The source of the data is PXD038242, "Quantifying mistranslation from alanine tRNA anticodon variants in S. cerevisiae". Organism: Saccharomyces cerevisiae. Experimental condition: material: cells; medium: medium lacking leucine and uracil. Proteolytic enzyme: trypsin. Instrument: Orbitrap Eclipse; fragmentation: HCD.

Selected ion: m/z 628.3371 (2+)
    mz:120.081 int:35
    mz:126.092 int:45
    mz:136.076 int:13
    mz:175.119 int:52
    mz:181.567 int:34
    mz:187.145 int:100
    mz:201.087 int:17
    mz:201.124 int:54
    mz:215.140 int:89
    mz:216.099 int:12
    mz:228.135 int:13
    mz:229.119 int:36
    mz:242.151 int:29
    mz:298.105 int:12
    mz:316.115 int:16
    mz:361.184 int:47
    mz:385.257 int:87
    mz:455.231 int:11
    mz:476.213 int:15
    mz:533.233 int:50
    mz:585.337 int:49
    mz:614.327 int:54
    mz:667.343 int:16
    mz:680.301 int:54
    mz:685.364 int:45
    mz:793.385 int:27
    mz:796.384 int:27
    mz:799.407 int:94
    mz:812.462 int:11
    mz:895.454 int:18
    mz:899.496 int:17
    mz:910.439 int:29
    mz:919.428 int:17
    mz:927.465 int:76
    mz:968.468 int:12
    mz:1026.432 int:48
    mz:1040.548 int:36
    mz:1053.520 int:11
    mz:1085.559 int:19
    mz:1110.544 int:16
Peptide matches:
1) K(+42.01)GESNLPALER (prob. 0.90)
Mods: acetylation on K1
Precursor mass error: +2.3 ppm
Share of listed intensity explained: 14%
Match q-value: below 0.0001
Protein match: Polyphosphatidylinositol phosphatase INP52 (INP52, P50942)
Residues: 1019-1029
Precursor neutral mass: 1254.660 Da
Order not shown by the fragments: N5-L6, P7-E10
Annotated peaks: 175.119 is y1, 585.337 is y5, 126.092 is immonium K(ac)-17, 1085.559 is y10, 899.496 is y8, 228.135 is b2, 812.462 is y7